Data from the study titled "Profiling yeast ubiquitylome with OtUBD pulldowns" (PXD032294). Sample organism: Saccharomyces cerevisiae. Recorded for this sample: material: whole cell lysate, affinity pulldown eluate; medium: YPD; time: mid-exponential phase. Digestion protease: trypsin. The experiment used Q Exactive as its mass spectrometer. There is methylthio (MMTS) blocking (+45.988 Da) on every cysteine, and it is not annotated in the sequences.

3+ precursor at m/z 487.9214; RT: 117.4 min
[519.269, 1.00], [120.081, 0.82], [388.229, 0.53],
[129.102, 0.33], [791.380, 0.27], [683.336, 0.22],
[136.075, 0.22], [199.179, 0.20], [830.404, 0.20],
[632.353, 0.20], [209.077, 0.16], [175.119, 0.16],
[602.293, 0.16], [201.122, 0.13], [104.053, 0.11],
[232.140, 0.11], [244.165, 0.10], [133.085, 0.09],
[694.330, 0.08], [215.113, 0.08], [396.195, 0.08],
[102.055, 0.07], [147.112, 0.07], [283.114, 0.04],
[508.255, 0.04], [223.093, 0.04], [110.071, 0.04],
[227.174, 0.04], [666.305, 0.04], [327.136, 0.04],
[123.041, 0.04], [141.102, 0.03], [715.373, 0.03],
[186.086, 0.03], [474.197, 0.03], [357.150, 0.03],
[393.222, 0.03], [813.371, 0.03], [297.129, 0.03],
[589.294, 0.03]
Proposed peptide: DIKPDNFLMGVGR, 99%
Mods: none; Chemical formula: C64H104N18O19S; Calculated mass: 1460.7446 Da; Precursor error: -1.5 ppm; Bond coverage: 6 of 12; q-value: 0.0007; Source protein: Casein kinase I homolog HRR25 (HRR25, P29295); Protein positions: 128-140; Protein's organism: Saccharomyces cerevisiae; Residues the ladder does not order: D1-N6, G10-V11
Identified fragments: imm. M = 104.05; imm. F = 120.08; y1 = 175.12; a2 = 201.12; y2-NH3 = 215.11; y2 = 232.14; y4 = 388.23; int PDNF = 474.20; y5 = 519.27; y6 = 632.35; b6-NH3 = 666.31; b6 = 683.34; b7-NH3 = 813.37; b7 = 830.40